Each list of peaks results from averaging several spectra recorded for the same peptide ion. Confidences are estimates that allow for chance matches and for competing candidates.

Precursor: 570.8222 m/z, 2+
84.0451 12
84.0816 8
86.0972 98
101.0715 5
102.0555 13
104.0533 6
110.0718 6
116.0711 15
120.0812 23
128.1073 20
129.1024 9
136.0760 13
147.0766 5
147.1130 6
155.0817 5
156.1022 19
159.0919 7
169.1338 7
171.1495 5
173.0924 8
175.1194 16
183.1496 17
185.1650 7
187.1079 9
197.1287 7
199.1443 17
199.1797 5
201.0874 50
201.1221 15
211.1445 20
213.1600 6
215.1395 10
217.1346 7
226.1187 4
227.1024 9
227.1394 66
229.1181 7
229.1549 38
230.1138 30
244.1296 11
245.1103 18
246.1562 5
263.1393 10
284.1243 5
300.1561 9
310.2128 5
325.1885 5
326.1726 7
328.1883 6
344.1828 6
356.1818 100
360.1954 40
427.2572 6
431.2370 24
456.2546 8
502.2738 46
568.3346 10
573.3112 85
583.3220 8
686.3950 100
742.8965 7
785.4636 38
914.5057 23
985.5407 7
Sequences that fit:
  [Acetyl]-LAEVLAAANAR (0.99)
Modified residues: acetylation on the N-terminus; Formula: C49H85N15O16; Theoretical neutral mass: 1139.6299 Da; Intensity explained: 69%; From protein: Large ribosomal subunit protein bL9 (rplI, P0A7R1); Residues: 58-68; Stretches of unproven order: none
Peak assignments: 84.05 is imm(E-H2O), 86.10 is imm(L/I), 102.06 is imm(E), 128.11 is a1, 156.10 is b1, 173.09 is internal-AE-CO, 175.12 is y1, 185.17 is internal-VL-CO, 199.14 is a2, 201.09 is internal-AE, 201.12 is internal-EV-CO, 213.16 is internal-VL, 227.14 is b2, 229.12 is internal-EV, 246.16 is y2, 300.16 is internal-AEV, 328.19 is a3, 356.18 is b3, 360.20 is y3, 431.24 is y4, 502.27 is y5, 568.33 is b5, 573.31 is y6, 686.40 is y7, 785.46 is y8, 914.51 is y9, 985.54 is y10

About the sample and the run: Organism of origin: Escherichia coli. Spectra were acquired by HCD fragmentation.